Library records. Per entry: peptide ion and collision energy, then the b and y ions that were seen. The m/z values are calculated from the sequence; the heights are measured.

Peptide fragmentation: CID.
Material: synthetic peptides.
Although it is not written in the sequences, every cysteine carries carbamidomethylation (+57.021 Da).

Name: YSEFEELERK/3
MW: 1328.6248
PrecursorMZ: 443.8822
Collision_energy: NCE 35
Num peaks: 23
147.113 11 y1
152.111 14 y2 2+
216.632 6 y3 2+
251.103 106 b2
273.174 66 y4 2+
303.214 36 y2
337.695 42 y5 2+
380.145 7 b3
402.217 30 y6 2+
432.257 166 y3
475.751 168 y7 2+
527.214 7 b4
540.272 999 y8 2+
545.341 19 y4
583.788 875 y9 2+
592.267 8 b9 2+
656.256 11 b5
674.383 12 y5
785.299 11 b6
803.426 6 y6
898.383 1 b7
950.494 2 y7
1027.426 4 b8

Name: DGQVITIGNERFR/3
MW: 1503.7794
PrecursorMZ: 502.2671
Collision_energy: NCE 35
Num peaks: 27
173.056 40 b2
175.119 15 y1
301.114 111 b3
304.169 5 y4 2+
322.187 6 y2
361.191 26 y5 2+
389.701 85 y6 2+
400.183 137 b4
446.243 90 y7 2+
478.288 40 y3
496.767 44 y8 2+
513.267 35 b5
553.309 999 y9 2+
592.307 16 b11 2+
602.844 483 y10 2+
607.331 8 y4
614.314 39 b6
665.841 4 b12 2+
666.873 42 y11 2+
695.383 20 y12 2+
721.374 3 y5
727.398 7 b7
778.395 4 y6
784.420 6 b8
891.480 1 y7
898.463 1 b9
992.527 1 y8

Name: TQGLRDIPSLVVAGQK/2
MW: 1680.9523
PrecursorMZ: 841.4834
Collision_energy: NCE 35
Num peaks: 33
275.171 62 y2
332.193 184 y3
401.245 192 y8 2+
403.230 499 y4
441.246 103 b8 2+
502.298 393 y5
506.314 217 y10 2+
541.304 160 b10 2+
556.320 251 b5
590.838 633 b11 2+
601.367 270 y6
640.372 334 b12 2+
671.347 578 b6
675.891 269 b13 2+
698.420 280 y13 2+
704.401 117 b14 2+
714.451 96 y7
726.930 562 y14 2+
768.431 389 b15 2+
784.431 999 b7
790.960 65 y15 2+
881.484 230 b8
898.536 666 y9
968.516 86 b9
1011.620 289 y10
1081.600 534 b10
1126.647 125 y11
1180.668 822 b11
1279.737 997 b12
1282.748 80 y12
1350.774 663 b13
1407.795 326 b14
1535.854 529 b15